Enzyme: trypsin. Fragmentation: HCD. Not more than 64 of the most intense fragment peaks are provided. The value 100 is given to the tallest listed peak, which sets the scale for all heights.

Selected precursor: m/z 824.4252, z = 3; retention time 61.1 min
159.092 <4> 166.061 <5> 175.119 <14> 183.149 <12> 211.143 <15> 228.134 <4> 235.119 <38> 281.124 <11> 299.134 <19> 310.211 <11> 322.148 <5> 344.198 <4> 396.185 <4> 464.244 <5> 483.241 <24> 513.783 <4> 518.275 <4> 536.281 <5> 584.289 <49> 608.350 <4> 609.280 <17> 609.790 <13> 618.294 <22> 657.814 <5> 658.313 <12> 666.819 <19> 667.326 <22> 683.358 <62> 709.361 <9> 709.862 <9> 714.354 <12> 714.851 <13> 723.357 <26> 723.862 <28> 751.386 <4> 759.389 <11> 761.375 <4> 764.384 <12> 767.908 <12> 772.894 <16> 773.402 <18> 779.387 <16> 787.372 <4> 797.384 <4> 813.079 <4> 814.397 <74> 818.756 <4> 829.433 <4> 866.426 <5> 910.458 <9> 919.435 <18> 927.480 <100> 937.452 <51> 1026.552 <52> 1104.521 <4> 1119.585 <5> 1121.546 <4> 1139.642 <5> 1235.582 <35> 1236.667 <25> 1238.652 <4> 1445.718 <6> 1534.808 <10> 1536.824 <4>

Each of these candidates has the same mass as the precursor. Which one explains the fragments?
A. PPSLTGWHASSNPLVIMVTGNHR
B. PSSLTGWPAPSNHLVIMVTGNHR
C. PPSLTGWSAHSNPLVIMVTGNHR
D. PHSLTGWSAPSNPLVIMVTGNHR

Option D. A count of matched b and y ions gives 19 for A, 15 for B, 19 for C and 26 for D.

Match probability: 0.99
Assignments: {"927.480": "y8", "814.397": "y7", "683.358": "y6", "1026.552": "y9", "937.452": "b9", "584.289": "y5", "235.119": "b2", "1235.582": "b12", "723.862": "b14^2+i", "723.357": "b14^2", "483.241": "y4", "618.294": "b12^2", "667.326": "b13^2+i", "666.819": "b13^2", "299.134": "internal PSN", "919.435": "b9-18", "773.402": "b15^2+i", "609.280": "b12-18^2", "772.894": "b15^2", "779.387": "b7", "211.143": "internal PL", "175.119": "y1", "714.851": "b14-17^2", "764.384": "b15-17^2", "658.313": "b13-17^2", "183.149": "internal PL-28", "714.354": "b14-18^2", "767.908": "y14^2", "281.124": "internal PSN-18", "310.211": "internal PLV", "759.389": "y14-17^2", "1534.808": "y14", "910.458": "y8-17", "1445.718": "b14", "866.426": "b8", "657.814": "b13-18^2", "536.281": "b5", "322.148": "b3", "464.244": "y8^2", "1139.642": "y10", "818.756": "parent-17^3", "159.092": "Imm-W", "751.386": "a7", "1121.546": "b11", "829.433": "b16^2", "761.375": "b7-18", "513.783": "y9^2", "518.275": "b5-18", "396.185": "internal PSNP", "344.198": "internal VIM"}